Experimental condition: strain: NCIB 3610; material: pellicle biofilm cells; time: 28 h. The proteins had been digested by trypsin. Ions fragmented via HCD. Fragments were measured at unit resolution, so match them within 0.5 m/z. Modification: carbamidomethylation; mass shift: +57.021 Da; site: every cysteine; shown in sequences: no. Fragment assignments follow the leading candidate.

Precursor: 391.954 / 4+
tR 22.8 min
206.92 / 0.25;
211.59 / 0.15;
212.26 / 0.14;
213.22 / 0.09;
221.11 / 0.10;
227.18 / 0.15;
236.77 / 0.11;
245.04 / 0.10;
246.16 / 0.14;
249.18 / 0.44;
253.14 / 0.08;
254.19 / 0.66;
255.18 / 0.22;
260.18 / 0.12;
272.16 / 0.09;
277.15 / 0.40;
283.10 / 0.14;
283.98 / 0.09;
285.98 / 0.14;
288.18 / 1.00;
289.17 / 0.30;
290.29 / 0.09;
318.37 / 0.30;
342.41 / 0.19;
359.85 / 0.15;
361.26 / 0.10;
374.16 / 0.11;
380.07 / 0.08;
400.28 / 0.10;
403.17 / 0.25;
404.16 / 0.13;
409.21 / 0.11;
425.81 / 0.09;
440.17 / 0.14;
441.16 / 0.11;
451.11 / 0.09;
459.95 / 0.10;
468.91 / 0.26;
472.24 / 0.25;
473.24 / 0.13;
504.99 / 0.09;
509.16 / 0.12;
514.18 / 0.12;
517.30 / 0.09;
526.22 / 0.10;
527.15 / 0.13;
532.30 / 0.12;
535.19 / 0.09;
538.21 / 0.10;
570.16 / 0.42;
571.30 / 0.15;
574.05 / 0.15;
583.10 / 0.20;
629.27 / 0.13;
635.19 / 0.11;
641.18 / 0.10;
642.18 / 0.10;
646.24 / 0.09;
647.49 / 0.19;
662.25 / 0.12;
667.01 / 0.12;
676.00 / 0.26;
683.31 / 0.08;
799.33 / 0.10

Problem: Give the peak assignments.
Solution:
  254.19 b3-H2O
  260.18 y2
  272.16 b3
  361.26 y3
  400.28 y7²⁺
  468.91 y8²⁺
  514.18 b5
  526.22 y9²⁺
  583.10 y10²⁺
  629.27 b6
  647.49 y11²⁺
  662.25 y6
  676.00 y12²⁺
  799.33 y7

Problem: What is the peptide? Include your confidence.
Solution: LTGELDHHTAETLK [secure, 99%]

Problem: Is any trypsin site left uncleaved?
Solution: Missed cleavages: none.

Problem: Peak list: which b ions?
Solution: b3, b5 and b6.